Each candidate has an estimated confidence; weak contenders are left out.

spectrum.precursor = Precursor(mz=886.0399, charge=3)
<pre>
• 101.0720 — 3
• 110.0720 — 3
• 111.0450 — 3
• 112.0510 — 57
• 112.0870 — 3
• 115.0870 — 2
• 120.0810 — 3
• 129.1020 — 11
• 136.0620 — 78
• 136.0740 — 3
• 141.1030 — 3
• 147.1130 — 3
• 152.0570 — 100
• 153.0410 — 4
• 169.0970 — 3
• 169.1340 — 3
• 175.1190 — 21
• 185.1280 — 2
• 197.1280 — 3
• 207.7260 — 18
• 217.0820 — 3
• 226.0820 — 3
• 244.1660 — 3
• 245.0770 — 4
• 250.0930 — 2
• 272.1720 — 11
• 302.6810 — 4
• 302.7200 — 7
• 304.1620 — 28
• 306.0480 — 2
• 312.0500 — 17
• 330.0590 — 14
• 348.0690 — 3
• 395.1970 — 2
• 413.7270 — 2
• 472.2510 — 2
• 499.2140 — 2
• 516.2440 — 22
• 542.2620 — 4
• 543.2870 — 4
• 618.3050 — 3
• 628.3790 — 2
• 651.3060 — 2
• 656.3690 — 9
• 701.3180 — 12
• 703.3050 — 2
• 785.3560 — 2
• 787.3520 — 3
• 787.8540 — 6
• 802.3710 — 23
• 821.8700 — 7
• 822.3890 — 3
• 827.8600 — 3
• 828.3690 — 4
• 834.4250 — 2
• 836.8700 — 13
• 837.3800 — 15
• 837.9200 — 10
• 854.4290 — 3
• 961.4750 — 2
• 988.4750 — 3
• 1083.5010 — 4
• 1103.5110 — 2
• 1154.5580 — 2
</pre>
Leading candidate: RVSEAIS[Phospho]EGGDAGDEDSVTGQPDER (0.99)
Modified residues: phosphorylation on S7; Chemical formula: C101H163N32O50P; Theoretical neutral mass: 2655.0933 Da; Error: +1.7 ppm; Explained intensity: 26%; Cleavages seen: 10 of 24; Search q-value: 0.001; Organism: Neurospora crassa; Precursor neutral mass: 2655.098 Da; Stretches of unproven order: R1-E4, S7-E15, S17-V18, G20-Q21, P22-D23
Peaks accounted for:
304.16 y2
802.37 y7
516.24 y4
175.12 y1
701.32 y6
656.37 b6
543.29 b5
1083.50 b11-H3PO4
542.26 b11-H3PO4^2+
101.07 immonium Q
120.08 b2-NH3^2+
988.48 y9
112.09 immonium R-NH3
854.43 b8-H3PO4
1154.56 b12-H3PO4
472.25 b4
499.21 y4-NH3
1103.51 y10
628.38 a6
785.36 y7-NH3

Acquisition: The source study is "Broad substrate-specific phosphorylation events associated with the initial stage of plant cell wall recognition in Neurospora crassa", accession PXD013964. The sample under study is from Neurospora crassa. Sample details: strain: FGSC 2489; genotype: wild type; medium: Vogel's salts, pre-grown on 2% sucrose; treatment: glucomannodextrins; dose: 2 mM; time: 2 minute; extract: IMAC phosphopeptide enrichment. For digestion, trypsin was used. Acquisition was done on Q Exactive.